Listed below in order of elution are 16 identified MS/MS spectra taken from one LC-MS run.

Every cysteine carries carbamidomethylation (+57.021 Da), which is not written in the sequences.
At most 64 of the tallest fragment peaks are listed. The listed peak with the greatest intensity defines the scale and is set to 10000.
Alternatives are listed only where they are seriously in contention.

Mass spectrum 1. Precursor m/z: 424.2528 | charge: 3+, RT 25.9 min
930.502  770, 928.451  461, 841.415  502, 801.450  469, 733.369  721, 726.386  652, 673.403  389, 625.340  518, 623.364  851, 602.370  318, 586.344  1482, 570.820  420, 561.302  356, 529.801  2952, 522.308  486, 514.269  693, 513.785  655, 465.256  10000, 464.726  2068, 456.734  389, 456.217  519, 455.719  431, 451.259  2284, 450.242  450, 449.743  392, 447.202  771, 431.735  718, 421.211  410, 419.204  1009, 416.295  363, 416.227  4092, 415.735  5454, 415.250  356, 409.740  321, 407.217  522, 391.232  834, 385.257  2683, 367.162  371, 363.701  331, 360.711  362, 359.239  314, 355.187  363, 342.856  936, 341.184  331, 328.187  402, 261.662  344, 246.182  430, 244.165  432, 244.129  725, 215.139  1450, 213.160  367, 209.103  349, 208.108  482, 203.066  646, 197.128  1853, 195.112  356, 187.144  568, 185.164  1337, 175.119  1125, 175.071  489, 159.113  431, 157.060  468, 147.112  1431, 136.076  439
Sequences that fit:
1. VLKEQADKLAR (confidence 90%)
Modifications: none
Bonds covered: 8 of 10
Peak annotations:
- y1, 175.12
- a2, 185.16
- b2, 213.16
- y3, 359.24
- y10+++, 391.23
- y9++, 529.80
- y10++, 586.34
- y5, 602.37
- y6, 673.40
- y7, 801.45
- y8, 930.50

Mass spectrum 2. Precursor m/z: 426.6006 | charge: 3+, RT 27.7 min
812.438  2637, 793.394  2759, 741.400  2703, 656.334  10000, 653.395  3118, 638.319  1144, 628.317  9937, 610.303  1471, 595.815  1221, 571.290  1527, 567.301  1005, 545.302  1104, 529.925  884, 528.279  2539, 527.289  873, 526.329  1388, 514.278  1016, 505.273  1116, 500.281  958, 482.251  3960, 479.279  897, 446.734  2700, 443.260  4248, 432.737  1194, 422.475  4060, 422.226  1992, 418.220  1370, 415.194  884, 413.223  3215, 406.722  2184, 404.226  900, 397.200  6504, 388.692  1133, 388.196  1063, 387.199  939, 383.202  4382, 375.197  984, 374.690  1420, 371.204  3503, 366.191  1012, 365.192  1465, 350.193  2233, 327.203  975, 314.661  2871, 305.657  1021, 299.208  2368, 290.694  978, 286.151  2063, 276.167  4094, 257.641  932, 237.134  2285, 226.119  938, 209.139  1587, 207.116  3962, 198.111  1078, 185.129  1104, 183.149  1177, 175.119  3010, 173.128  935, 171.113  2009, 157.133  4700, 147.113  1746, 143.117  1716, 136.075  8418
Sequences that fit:
1. KKPTAVPLPQAK (confidence 90%)
Modifications: none
Bonds covered: 4 of 11
Peak annotations:
- y1, 147.11
- y6++, 327.20
- y4, 443.26
- b5, 526.33
- y6, 653.40
Likely co-fragmented peptide: ERELQHVALGGTHTR/4 at m/z 426.73, with y1 175.12, y2 276.17, b2 286.15, y3 413.22, b3 415.19, b4 528.28, y5 571.29, y6 628.32, b5 656.33, y7 741.40, b6 793.39, y8 812.44

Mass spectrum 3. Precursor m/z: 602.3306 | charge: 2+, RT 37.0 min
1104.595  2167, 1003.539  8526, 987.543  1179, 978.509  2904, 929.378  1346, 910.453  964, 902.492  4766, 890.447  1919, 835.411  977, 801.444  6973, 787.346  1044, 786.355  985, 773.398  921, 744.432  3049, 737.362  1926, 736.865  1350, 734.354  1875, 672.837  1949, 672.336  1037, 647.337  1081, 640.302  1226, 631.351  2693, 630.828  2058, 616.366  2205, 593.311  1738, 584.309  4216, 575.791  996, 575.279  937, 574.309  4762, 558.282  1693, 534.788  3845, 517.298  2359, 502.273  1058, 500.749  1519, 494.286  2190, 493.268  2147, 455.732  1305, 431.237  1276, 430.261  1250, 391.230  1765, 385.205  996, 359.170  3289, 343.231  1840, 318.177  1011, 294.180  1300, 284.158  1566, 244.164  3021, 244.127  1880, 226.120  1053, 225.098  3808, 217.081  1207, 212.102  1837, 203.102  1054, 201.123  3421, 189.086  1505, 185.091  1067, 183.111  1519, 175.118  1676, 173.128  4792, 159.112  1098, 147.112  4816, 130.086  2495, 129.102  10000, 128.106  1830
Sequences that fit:
1. VTTTGQVSSPVK (confidence 99%)
Modifications: none
Bonds covered: 9 of 11
Peak annotations:
- y1-H2O, 129.10
- y1-NH3, 130.09
- y1, 147.11
- a2, 173.13
- b2-H2O, 183.11
- b2, 201.12
- b3-H2O, 284.16
- y3, 343.23
- b4-H2O, 385.21
- y4, 430.26
- y10-H2O++, 493.27
- y10++, 502.27
- y5, 517.30
- y6, 616.37
- y8, 801.44
- y9, 902.49
- y10, 1003.54
- y11, 1104.60

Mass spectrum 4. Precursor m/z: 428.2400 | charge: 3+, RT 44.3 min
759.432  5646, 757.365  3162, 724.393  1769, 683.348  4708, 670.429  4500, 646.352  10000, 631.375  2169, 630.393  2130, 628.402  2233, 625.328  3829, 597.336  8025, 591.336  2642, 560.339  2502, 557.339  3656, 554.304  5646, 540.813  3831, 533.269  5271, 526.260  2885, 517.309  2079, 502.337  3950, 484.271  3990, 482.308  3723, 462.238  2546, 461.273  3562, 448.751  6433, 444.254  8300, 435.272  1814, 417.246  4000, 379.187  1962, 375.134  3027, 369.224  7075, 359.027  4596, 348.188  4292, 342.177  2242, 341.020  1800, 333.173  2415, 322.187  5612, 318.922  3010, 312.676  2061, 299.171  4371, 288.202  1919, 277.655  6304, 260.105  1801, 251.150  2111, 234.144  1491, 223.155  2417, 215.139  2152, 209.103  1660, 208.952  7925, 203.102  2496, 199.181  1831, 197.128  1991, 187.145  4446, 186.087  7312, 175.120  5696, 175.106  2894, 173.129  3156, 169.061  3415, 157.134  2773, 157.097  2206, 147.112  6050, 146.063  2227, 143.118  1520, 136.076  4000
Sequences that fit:
1. TTLAHIIANNSK (confidence 99%)
Modifications: none
Bonds covered: 10 of 11
Peak annotations:
- y1, 147.11
- a2, 175.11
- b2, 203.10
- y2, 234.14
- int. IAN, 299.17
- int. LAH, 322.19
- y3, 348.19
- int. LAHI, 435.27
- y8++, 448.75
- y9++, 484.27
- y5, 533.27
- y10++, 540.81
- y11++, 591.34
- y6, 646.35
- y7, 759.43

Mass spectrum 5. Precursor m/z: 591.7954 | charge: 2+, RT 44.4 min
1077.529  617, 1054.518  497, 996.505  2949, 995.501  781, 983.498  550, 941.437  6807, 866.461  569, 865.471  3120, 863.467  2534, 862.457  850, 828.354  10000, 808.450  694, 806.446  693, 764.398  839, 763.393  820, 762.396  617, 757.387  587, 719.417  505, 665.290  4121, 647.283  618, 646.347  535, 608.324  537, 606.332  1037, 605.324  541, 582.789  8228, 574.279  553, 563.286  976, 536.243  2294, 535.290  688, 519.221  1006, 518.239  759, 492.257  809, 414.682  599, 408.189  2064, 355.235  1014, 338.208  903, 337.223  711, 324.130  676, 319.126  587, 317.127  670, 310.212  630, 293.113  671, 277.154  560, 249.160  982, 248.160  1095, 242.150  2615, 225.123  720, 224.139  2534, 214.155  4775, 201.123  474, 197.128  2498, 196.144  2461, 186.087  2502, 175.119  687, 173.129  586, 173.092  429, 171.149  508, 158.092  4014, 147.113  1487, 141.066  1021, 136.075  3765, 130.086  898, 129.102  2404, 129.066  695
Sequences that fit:
1. QLIYEQCTK (confidence 99%)
Modifications: only the fixed ones
Bonds covered: 8 of 8
Peak annotations:
- y1-H2O, 129.10
- y1-NH3, 130.09
- immonium Y, 136.08
- y1, 147.11
- a2, 214.16
- b2-H2O, 224.14
- b2-NH3, 225.12
- b2, 242.15
- y2, 248.16
- int. IY-CO, 249.16
- int. IY, 277.15
- int. YE, 293.11
- b3-H2O, 337.22
- b3-NH3, 338.21
- b3, 355.24
- y3, 408.19
- y6++, 414.68
- y4-H2O, 518.24
- y4-NH3, 519.22
- y4, 536.24
- prec-H2O++, 582.79
- y5-H2O, 647.28
- y5, 665.29
- b6-H2O, 757.39
- y6, 828.35
- y7, 941.44
- y8, 1054.52

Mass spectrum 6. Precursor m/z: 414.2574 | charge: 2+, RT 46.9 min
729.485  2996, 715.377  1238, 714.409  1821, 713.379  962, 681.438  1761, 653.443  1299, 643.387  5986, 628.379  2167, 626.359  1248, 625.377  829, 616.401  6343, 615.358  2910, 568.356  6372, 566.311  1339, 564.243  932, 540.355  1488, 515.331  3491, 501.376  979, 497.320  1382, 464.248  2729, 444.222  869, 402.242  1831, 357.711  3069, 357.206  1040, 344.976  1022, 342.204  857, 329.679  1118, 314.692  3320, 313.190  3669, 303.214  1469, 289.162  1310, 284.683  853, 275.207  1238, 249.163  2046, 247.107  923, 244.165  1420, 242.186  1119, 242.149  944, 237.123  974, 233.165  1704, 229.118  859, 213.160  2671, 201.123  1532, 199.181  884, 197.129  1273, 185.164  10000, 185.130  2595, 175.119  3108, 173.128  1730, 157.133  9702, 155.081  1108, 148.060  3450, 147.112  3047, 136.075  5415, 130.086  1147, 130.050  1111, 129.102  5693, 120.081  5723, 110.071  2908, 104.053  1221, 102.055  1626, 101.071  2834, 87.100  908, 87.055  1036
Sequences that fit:
1. AIQIINR (confidence 95%)
Modifications: none
Bonds covered: 5 of 6
Peak annotations:
- immonium N, 87.06
- immonium Q, 101.07
- a2, 157.13
- y1, 175.12
- b2, 185.13
- y2, 289.16
- b3, 313.19
- y3, 402.24
- y4-H2O, 497.32
- y4, 515.33
- y5-NH3, 626.36
- y5, 643.39

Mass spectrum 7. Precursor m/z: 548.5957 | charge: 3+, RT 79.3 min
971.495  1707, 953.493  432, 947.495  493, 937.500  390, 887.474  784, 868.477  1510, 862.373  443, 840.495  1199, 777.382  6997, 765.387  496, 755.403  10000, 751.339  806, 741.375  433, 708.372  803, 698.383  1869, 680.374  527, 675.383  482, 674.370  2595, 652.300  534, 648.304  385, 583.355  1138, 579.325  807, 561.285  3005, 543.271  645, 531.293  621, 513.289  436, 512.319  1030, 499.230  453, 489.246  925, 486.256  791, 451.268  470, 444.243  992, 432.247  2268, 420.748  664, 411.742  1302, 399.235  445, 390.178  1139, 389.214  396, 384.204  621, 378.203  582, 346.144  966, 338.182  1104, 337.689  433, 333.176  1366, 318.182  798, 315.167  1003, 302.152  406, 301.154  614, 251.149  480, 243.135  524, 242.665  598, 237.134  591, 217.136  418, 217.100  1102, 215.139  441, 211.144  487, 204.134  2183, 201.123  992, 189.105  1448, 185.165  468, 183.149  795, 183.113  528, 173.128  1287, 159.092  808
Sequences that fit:
1. SLHLQEGQDFVHFS (confidence 90%)
Modifications: none
Bonds covered: 9 of 13
Peak annotations:
- a2, 173.13
- b2-H2O, 183.11
- b2, 201.12
- b3, 338.18
- y3, 390.18
- b4, 451.27
- y4, 489.25
- b5, 579.33
- a6, 680.37
- b6, 708.37
- y6, 751.34
- b7, 765.39
- y7-NH3, 862.37

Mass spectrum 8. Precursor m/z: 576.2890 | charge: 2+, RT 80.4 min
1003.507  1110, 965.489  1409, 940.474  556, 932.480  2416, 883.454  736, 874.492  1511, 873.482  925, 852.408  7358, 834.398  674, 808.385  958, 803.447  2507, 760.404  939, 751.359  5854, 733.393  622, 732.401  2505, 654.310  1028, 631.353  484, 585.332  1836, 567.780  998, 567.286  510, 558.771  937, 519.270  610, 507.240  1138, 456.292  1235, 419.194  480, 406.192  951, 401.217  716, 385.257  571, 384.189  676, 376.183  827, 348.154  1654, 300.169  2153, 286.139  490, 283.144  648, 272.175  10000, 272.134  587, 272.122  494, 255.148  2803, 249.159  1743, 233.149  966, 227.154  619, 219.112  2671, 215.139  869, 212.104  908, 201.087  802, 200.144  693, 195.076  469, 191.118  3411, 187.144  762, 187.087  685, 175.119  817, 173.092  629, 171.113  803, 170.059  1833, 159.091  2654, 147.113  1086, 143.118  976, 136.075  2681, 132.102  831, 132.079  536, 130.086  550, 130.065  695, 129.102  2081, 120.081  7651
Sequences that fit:
1. WITPFTSGDK (confidence 99%)
Modifications: none
Bonds covered: 7 of 9
Peak annotations:
- immonium F, 120.08
- y1-H2O, 129.10
- y1-NH3, 130.09
- y1, 147.11
- immonium W, 159.09
- int. IT-CO, 187.14
- int. IT, 215.14
- a2, 272.18
- b2, 300.17
- y7++, 376.18
- b3, 401.22
- y4, 406.19
- y5, 507.24
- prec-H2O++, 567.29
- prec-NH3++, 567.78
- y6, 654.31
- y7, 751.36
- y8-H2O, 834.40
- y8, 852.41
- y9, 965.49

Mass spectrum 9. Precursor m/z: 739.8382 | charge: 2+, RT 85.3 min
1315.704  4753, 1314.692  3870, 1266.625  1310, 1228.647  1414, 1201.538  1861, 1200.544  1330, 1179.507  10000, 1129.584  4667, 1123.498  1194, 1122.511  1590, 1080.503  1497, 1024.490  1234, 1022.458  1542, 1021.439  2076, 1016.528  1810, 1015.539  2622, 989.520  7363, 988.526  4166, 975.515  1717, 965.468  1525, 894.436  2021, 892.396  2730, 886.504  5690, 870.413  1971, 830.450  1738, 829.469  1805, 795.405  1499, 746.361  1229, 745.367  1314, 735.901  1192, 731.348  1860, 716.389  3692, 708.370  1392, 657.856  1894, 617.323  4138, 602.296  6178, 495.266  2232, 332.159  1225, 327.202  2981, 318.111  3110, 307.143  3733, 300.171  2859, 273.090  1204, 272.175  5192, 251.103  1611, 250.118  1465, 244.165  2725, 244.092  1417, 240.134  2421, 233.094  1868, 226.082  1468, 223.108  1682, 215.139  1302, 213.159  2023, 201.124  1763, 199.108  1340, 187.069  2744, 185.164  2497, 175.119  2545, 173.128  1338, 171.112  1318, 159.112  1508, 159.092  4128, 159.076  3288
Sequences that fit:
1. IWGTEGDNWICK (confidence 90%)
Modifications: only the fixed ones
Bonds covered: 4 of 11
Peak annotations:
- immonium W, 159.09
- a2, 272.18
- b2, 300.17
- y2, 307.14
- y7, 892.40
- y8, 1021.44
- y10, 1179.51
Likely co-fragmented peptide: YSVNEGLVAEIER/2 at m/z 739.88, with y1 175.12, b2 251.10, y5 617.32, y6 716.39, y8 886.50, y9 1015.54, y10 1129.58, y11 1228.65

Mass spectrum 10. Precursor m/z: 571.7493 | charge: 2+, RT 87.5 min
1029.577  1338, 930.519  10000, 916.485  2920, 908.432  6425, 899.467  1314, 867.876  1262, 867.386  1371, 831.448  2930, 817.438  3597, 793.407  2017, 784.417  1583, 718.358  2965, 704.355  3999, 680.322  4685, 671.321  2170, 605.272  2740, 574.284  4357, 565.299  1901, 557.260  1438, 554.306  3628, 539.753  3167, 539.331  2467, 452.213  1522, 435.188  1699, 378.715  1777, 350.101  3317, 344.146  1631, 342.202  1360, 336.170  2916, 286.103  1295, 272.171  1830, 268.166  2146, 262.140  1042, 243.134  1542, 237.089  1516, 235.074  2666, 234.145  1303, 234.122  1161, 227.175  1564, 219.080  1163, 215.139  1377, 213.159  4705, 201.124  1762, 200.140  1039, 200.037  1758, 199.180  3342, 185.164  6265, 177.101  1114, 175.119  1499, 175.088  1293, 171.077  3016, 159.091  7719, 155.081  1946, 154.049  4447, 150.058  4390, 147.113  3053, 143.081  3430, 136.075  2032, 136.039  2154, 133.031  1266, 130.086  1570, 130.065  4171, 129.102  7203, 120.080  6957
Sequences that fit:
1. M[Oxidation]SDIGDWFR (confidence 98%)
Modifications: oxidation on M1
Bonds covered: 4 of 8
Peak annotations:
- immonium F, 120.08
- immonium W, 159.09
- b2-CH4SO, 171.08
- y1, 175.12
- b2, 235.07
- b3-CH4SO, 286.10
- b3, 350.10
- prec-CH4SO++, 539.75
- y4-H2O, 605.27
- y5, 680.32
- y6, 793.41
- y7, 908.43
Likely co-fragmented peptide: TKTENPLVLIDEVDK/3 at m/z 571.98, with y1 147.11, y2 262.14, b5 574.28, y6 718.36, b7 784.42, y7 831.45, y8 930.52

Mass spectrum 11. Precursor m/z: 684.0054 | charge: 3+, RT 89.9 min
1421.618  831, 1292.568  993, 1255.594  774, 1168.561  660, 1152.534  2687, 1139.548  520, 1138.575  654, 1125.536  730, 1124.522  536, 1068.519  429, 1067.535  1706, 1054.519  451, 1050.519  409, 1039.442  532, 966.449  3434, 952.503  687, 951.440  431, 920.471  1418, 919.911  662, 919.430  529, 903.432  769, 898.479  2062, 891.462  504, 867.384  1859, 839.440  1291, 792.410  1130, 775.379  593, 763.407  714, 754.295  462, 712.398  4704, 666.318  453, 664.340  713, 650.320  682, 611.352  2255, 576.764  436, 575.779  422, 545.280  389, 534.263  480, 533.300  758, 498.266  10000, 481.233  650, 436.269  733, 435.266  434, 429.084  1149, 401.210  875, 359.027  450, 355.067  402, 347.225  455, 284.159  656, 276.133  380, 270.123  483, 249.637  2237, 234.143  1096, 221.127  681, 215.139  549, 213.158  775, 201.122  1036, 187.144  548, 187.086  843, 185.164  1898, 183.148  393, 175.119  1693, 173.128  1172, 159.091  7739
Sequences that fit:
1. LVEEHGSDVWWTLPPER (confidence 99%)
Modifications: none
Bonds covered: 9 of 16
Peak annotations:
- immonium W, 159.09
- y1, 175.12
- a2, 185.16
- int. TL-CO, 187.14
- b2, 213.16
- int. TL, 215.14
- y4++, 249.64
- y3, 401.21
- y4-NH3, 481.23
- y4, 498.27
- y8-NH3++, 534.26
- b10++, 576.76
- y5, 611.35
- y6, 712.40
- b8, 867.38
- y7, 898.48
- y15++, 919.43
- b9, 966.45
- y8-NH3, 1067.54
- b10, 1152.53

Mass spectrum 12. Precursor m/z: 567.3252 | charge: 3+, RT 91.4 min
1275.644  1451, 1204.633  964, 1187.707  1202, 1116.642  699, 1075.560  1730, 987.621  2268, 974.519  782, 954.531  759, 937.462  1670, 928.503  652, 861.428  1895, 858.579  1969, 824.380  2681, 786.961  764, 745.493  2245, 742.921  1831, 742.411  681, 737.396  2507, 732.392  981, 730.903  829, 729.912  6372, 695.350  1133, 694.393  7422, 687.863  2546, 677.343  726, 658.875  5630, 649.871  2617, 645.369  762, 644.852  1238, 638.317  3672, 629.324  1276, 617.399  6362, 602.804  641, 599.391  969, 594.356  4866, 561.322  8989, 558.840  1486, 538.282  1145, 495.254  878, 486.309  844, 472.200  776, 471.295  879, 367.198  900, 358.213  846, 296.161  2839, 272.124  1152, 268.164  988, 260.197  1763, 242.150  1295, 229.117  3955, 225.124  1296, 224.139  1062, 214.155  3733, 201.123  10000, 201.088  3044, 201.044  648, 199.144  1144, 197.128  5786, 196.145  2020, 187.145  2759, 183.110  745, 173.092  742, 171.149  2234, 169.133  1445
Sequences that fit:
1. QLAAEAEELKPLFLK (confidence 99%)
Modifications: none
Bonds covered: 10 of 14
Peak annotations:
- int. AE-CO, 173.09
- int. AE, 201.09
- a2, 214.16
- b2-H2O, 224.14
- b2-NH3, 225.12
- b2, 242.15
- y2, 260.20
- int. AAE, 272.12
- b3-NH3, 296.16
- int. PLF, 358.21
- b4-NH3, 367.20
- int. PLFL, 471.30
- int. KPLF, 486.31
- b5-H2O, 495.25
- y9++, 558.84
- prec-H2O+++, 561.32
- y10++, 594.36
- y5, 617.40
- y11-H2O++, 649.87
- y11++, 658.88
- y12++, 694.39
- y13++, 729.91
- y6, 745.49
- b8-H2O, 824.38
- y7, 858.58
- b9-H2O, 937.46
- y8, 987.62
- y10, 1187.71
Likely co-fragmented peptide: DIVVAETLEDLDKNK/3 at m/z 567.97, with b2 229.12, y6 732.39, y7 861.43, y8 974.52, y9 1075.56, y11 1275.64

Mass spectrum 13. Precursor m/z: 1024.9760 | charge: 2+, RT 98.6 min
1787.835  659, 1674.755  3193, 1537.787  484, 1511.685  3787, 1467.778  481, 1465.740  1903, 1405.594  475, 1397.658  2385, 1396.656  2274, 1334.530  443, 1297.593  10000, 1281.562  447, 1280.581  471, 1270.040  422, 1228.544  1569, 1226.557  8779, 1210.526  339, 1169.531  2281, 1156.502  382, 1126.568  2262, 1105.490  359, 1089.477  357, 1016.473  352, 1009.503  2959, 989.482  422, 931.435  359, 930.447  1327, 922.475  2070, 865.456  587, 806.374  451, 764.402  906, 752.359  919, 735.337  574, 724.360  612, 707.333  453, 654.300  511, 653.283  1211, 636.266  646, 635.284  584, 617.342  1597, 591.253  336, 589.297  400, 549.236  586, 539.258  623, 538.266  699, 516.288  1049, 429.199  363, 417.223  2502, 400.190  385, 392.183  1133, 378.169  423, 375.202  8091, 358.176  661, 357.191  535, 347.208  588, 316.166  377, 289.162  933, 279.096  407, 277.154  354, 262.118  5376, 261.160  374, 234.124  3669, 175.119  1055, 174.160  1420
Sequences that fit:
1. NFLYDVAGCSGTFTVQNR (confidence 99%)
Modifications: only the fixed ones
Bonds covered: 16 of 17
Peak annotations:
- y1, 175.12
- a2, 234.12
- int. FL, 261.16
- b2, 262.12
- int. LY, 277.15
- int. YD, 279.10
- y2, 289.16
- a3, 347.21
- b3-H2O, 357.19
- b3-NH3, 358.18
- b3, 375.20
- int. YDV, 378.17
- int. LYD, 392.18
- y3-NH3, 400.19
- y3, 417.22
- y4, 516.29
- b4, 538.27
- y5, 617.34
- b5-H2O, 635.28
- b5-NH3, 636.27
- b5, 653.28
- b6-NH3, 735.34
- b6, 752.36
- y6, 764.40
- b7-NH3, 806.37
- y7, 865.46
- y8, 922.48
- y9, 1009.50
- prec-NH3++, 1016.47
- y10, 1169.53
- y11, 1226.56
- y12-NH3, 1280.58
- y12, 1297.59
- y13, 1396.66
- y13 iso1, 1397.66
- y14, 1511.69
- y15, 1674.76
- y16, 1787.84

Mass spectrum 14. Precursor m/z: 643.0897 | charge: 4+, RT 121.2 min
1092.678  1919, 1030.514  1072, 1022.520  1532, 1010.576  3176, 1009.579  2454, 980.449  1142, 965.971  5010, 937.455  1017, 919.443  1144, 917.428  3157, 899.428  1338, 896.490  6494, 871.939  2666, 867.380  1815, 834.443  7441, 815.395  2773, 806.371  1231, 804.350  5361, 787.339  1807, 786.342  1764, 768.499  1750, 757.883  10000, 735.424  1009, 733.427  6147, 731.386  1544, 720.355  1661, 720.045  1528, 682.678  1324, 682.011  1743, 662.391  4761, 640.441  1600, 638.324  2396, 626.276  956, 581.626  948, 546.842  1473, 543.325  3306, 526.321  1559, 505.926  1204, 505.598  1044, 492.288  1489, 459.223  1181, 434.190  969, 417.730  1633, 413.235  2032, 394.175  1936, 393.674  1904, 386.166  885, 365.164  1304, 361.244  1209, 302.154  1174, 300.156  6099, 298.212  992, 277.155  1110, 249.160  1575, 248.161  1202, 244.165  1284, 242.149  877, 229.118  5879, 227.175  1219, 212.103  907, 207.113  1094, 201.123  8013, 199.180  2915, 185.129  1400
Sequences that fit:
1. DLAILLGMLDPAEKDDKGMPVTAR (confidence 90%)
Modifications: none
Bonds covered: 11 of 23
Peak annotations:
- a2, 201.12
- b2, 229.12
- int. LAI, 298.21
- b3, 300.16
- int. LGM, 302.15
- b4, 413.24
- y14+++, 505.60
- b5, 526.32
- y5, 543.33
- y16+++, 581.63
- y19+++, 682.01
- y7, 731.39
- y14++, 757.88
- y15++, 815.40
- y16++, 871.94
- y17++, 937.46
- y18++, 965.97
- y19++, 1022.52
Likely co-fragmented peptide: QEGAPYTGILYAGIMLTK/3 at m/z 642.67, with y2 248.16, y3 361.24, b4 386.17, y4 492.29, y6 662.39, y7 733.43, b8 804.35, y8 896.49, y9 1009.58, b10 1030.51

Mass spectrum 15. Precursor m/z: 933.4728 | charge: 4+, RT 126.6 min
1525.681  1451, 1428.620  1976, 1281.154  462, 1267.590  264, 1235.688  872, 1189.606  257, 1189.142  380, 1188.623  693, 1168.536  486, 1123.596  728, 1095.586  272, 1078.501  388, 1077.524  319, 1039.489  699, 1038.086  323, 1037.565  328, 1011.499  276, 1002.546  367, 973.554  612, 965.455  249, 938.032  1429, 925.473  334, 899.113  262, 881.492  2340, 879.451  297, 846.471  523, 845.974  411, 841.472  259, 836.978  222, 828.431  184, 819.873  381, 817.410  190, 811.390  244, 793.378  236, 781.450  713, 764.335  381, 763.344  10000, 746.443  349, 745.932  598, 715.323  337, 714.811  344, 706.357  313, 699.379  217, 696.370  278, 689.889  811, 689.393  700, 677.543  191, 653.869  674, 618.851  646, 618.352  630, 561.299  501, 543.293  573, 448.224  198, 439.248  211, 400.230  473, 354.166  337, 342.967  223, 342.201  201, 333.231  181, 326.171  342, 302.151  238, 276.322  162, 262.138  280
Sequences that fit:
1. ATFAGLYSLDMGEEGDQAIAEALAAPNHFVLKPQR (confidence 90%)
Modifications: none
Bonds covered: 18 of 34
Peak annotations:
- b3-H2O, 302.15
- y8+++, 342.20
- y3, 400.23
- b5, 448.22
- b6-H2O, 543.29
- b6, 561.30
- y10++, 618.35
- y10++ iso1, 618.85
- y11++, 653.87
- y12++, 689.39
- y12++ iso1, 689.89
- b7-H2O, 706.36
- y13++, 745.93
- y14++, 781.45
- b8-H2O, 793.38
- b8, 811.39
- y15-H2O++, 836.98
- y15++, 845.97
- y15++ iso1, 846.47
- y16++, 881.49
- y17++, 938.03
- y18++, 973.55
- y19++, 1037.57
- b10, 1039.49
- y21++, 1123.60
- y10, 1235.69
- y24++, 1281.15

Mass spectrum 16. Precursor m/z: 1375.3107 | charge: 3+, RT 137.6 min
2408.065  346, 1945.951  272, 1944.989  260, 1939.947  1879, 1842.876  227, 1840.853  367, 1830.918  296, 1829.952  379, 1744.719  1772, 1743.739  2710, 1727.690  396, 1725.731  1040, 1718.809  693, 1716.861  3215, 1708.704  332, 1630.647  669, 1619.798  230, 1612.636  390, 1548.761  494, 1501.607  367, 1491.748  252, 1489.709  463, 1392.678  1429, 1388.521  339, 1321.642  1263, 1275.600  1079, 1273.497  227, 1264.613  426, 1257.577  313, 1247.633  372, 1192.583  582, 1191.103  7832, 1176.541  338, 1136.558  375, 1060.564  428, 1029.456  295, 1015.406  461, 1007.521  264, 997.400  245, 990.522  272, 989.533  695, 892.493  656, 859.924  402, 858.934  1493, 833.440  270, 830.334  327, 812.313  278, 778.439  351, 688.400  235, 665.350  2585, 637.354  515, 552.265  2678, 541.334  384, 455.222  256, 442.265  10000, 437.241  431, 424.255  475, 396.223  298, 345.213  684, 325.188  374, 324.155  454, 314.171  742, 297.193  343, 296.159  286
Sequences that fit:
1. GQEEGGGWDVEEDLELPPELDIPAGVAGGAEDGFFVPPTK (confidence 99%)
Modifications: none
Bonds covered: 22 of 39
Peak annotations:
- int. PPT, 296.16
- int. PPE, 324.16
- int. PAGV, 325.19
- y3, 345.21
- int. PAGVA, 396.22
- y4-H2O, 424.26
- int. ELPP, 437.24
- y4, 442.27
- y5, 541.33
- int. PPELD, 552.27
- int. PPELDI, 665.35
- y6, 688.40
- y18++, 858.93
- y8, 892.49
- b10-H2O, 997.40
- y9, 1007.52
- b10, 1015.41
- y10, 1136.56
- y24++, 1191.10
- y25++, 1247.63
- y12, 1264.61
- b12, 1273.50
- y13, 1321.64
- b13, 1388.52
- y14, 1392.68
- y15, 1491.75
- b14, 1501.61
- y16, 1548.76
- b15-H2O, 1612.64
- y17, 1619.80
- b15, 1630.65
- y18, 1716.86
- b16-H2O, 1725.73
- b16, 1743.74
- y19, 1829.95
- y20, 1944.99
- b22, 2408.07

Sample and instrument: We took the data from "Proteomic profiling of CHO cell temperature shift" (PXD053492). Source species: Cricetulus griseus. Sample conditions: strain: CHO-K1 (monoclonal antibody producing); material: cells; medium: SFM-II; treatment: 37 °C (no shift). The protease here was trypsin. Mass spectrometer: Orbitrap Eclipse. Fragmentation method: HCD.